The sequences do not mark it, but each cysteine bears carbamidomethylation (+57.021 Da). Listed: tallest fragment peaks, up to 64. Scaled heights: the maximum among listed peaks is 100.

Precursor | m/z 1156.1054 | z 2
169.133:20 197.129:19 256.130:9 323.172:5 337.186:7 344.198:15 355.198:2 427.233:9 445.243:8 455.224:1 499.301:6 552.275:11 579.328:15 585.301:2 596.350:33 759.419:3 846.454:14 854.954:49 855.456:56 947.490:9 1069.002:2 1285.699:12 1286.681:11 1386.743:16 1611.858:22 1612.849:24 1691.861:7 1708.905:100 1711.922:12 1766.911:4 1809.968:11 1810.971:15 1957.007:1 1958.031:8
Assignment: SAPVFTPPQTQPLTSYPPNLR (very strong, 99%)
Calculated monoisotopic mass: 2310.2008 Da
Precursor mass error: -2.0 ppm
Bonds covered: 13 of 20
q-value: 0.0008
Residues the ladder does not order: S1-P3, P8-Q9, P12-L13, P18-R21
Matched peaks: 499.301 y4 | 596.350 y5 | 759.419 y6 | 846.454 y7 | 947.490 y8 | 579.328 y10^2+ | 1285.699 y11 | 1386.743 y12 | 1611.858 y14 | 1708.905 y15 | 854.954 y15^2+ | 1809.968 y16 | 1957.007 y17 | 256.130 b3 | 355.198 b4 | 1691.861 y15-17 | 337.186 b4-18 | 585.301 b6-18 | 169.133 internal PV-28 | 197.129 internal PV | 323.172 internal PPQ | 344.198 internal PVF | 445.243 internal PVFT | 455.224 internal PQTQ | 552.275 internal PPQTQ | 855.456 y15^2+ iso1 | 1612.849 y14 iso1 | 1810.971 y16 iso1

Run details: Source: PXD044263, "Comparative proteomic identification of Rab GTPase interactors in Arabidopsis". Species sampled: Arabidopsis thaliana. Sample details: strain: Col-0; material: roots; treatment: naphthyl acetic acid; dose: 5 µM; time: 3 days after treatment (17 days growth); medium: 0.3x Murashige and Skoog, 1% sucrose, liquid; extract: anti-GFP co-immunoprecipitation of crosslinked microsomes. The digesting enzyme was trypsin. Spectra from Q Exactive.